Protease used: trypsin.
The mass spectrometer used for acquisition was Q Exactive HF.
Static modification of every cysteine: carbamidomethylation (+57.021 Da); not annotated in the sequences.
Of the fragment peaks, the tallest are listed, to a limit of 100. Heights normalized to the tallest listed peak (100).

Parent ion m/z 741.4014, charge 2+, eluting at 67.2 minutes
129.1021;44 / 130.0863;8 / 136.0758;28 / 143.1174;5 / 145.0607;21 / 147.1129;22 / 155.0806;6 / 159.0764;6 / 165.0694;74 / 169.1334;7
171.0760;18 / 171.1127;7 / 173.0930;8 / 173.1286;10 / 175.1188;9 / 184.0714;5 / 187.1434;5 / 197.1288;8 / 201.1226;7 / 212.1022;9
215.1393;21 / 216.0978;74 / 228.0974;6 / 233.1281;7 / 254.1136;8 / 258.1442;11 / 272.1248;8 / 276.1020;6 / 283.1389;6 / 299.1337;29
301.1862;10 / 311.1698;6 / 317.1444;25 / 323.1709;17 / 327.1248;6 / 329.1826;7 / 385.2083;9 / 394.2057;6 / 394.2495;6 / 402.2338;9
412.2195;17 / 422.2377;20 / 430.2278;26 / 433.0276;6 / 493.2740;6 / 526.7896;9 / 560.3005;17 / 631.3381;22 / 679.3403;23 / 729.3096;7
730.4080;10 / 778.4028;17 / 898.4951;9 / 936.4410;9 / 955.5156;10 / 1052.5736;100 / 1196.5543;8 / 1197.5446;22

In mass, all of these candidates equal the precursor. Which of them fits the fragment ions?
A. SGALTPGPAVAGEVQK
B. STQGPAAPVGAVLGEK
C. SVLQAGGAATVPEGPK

Option A. Ion matches (b and y): 12 for A, 2 for B and 5 for C.

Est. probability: 0.99
Explained peaks: y1-18 (129.1021), y1-17 (130.0863), b2 (145.0607), y1 (147.1129), b3 (216.0978), y2-17 (258.1442), a4 (301.1862), b4-18 (311.1698), internal PGPA (323.1709), b4 (329.1826), a5 (402.2338), b5-18 (412.2195), internal PGPAV (422.2377), b5 (430.2278), internal PGPAVA (493.2740), y11^2 (526.7896), y5 (560.3005), y6 (631.3381), y7 (730.4080), y9 (898.4951), y10 (955.5156), y11 (1052.5736)